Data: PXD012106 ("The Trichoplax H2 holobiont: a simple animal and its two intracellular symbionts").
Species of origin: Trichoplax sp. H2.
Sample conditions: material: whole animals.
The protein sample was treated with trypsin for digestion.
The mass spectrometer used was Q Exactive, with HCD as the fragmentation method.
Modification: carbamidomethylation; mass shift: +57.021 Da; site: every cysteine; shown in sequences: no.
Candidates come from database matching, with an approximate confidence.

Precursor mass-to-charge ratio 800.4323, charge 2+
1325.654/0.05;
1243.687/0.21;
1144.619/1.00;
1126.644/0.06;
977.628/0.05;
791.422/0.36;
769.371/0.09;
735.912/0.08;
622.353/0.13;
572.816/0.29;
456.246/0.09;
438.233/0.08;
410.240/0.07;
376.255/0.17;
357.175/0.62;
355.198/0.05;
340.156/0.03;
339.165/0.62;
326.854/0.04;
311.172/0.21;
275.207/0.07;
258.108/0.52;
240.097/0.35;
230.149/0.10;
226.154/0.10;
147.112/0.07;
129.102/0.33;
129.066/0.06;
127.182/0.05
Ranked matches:
1) EQVVPKGEEVETKK (prob. 0.99)
Protein match: Large ribosomal subunit protein uL22 (TRIADDRAFT_37007, B3RI23)
Position in protein: 155-168
Residues whose order the peaks leave open: P5-E11
Peaks accounted for: [(129.102, "y1-18"), (147.112, "y1"), (226.154, "internal PK"), (230.149, "internal TK"), (240.097, "b2-18"), (258.108, "b2"), (275.207, "y2"), (339.165, "b3-18"), (357.175, "b3"), (376.255, "y3"), (438.233, "b4-18"), (456.246, "b4"), (572.816, "y10(2+)"), (622.353, "y11(2+)"), (735.912, "y13(2+)"), (791.422, "precursor-18(2+)"), (1144.619, "y10"), (1243.687, "y11"), (1325.654, "b12")]